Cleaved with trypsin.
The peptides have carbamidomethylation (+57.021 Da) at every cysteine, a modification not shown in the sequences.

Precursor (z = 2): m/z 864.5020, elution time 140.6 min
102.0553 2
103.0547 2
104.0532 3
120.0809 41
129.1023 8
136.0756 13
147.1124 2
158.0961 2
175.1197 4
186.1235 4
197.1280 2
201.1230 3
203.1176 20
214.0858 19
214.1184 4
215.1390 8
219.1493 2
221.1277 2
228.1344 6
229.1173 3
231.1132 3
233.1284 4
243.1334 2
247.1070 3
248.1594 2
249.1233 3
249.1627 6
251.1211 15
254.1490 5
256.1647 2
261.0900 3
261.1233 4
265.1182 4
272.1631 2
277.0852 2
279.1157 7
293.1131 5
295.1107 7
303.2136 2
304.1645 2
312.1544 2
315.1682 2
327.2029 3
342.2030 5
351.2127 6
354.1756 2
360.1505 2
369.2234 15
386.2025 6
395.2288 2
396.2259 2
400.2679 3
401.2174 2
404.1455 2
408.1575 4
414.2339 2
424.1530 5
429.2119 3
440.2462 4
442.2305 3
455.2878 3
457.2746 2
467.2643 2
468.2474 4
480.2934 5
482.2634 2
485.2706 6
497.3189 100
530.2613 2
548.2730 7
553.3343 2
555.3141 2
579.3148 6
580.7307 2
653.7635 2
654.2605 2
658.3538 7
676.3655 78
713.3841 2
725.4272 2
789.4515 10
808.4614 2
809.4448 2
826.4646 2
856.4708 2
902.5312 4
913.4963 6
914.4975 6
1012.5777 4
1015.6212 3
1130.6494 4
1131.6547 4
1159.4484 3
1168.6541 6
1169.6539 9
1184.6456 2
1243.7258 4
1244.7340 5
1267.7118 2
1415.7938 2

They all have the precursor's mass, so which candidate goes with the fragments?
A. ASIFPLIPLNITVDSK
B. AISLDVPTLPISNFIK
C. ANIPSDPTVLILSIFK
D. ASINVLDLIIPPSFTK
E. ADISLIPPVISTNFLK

Chosen: D (ASINVLDLIIPPSFTK). Matched b and y ion counts: 2 for A, 2 for B, 2 for C, 16 for D and 1 for E.

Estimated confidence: high
Assignments:
120.0809,imm(F)
129.1023,y1-H2O
147.1124,y1
248.1594,y2
254.1490,b3-H2O
272.1631,b3
315.1682,internal SIN
327.2029,internal INV
342.2030,internal LDL
386.2025,b4
395.2288,y3
414.2339,internal SINV
429.2119,internal PPSF
442.2305,internal NVLD
455.2878,internal LDLI
457.2746,a5
467.2643,b5-H2O
468.2474,b5-NH3
482.2634,y4
485.2706,b5
530.2613,internal PPSFT
579.3148,y5
658.3538,y6-H2O
676.3655,y6
713.3841,b7
789.4515,y7
808.4614,b8-H2O
809.4448,b8-NH3
826.4646,b8
902.5312,y8
1015.6212,y9
1130.6494,y10
1131.6547,y10 isotope
1243.7258,y11
1244.7340,y11 isotope
Looks chimeric with: FM[Oxidation]EYEMDLTFVGVVGMLDPPRK [z=3] - b2 295.1107, y2 303.2136, y3 400.2679, b3 424.1530, y4 497.3189, y6 725.4272, y7 856.4708, y8 913.4963, y11 1168.6541, y12 1267.7118